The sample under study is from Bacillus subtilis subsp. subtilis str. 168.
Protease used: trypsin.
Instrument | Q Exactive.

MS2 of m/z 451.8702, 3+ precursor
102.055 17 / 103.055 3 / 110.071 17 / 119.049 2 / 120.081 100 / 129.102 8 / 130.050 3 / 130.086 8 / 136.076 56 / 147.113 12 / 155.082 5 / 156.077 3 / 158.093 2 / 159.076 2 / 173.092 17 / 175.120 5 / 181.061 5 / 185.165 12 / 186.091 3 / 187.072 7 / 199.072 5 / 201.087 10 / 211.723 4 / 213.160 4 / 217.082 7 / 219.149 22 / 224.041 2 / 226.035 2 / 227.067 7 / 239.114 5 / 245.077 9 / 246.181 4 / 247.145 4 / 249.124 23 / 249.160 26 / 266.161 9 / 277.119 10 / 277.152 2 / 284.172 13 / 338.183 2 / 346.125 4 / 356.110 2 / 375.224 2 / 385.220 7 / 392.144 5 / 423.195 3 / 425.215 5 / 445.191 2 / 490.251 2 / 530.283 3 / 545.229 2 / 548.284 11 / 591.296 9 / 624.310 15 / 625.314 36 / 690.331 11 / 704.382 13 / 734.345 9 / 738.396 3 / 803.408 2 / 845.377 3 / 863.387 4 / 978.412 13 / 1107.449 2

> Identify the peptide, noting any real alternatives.
VFEDEGEYTHK
Est. probability: 0.99

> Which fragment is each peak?
102.055 Imm-E, 110.071 Imm-H, 120.081 Imm-F, 129.102 y1-H2O, 130.086 y1-NH3, 136.076 Imm-Y, 147.113 y1, 159.076 int. EG-CO, 187.072 int. EG, 217.082 int. ED-CO, 219.149 a2, 227.067 int. ED-H2O, 239.114 int. TH, 245.077 int. ED, 247.145 b2, 249.124 int. FE-CO, 266.161 y2-H2O, 277.119 int. FE, 284.172 y2, 385.220 y3, 392.144 int. FED, 423.195 y7-H2O++, 545.229 y9-H2O++, 548.284 y4, 734.345 y6, 845.377 y7-H2O, 863.387 y7, 978.412 y8, 1107.449 y9

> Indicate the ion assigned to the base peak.
m/z 120.081, ion Imm-F, the immonium ion of phenylalanine.

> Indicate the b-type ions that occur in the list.
b2.

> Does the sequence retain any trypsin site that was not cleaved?
Missed cleavages: none.

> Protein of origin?
Uncharacterized protein YxiG (yxiG, P42299), residues 38 to 48.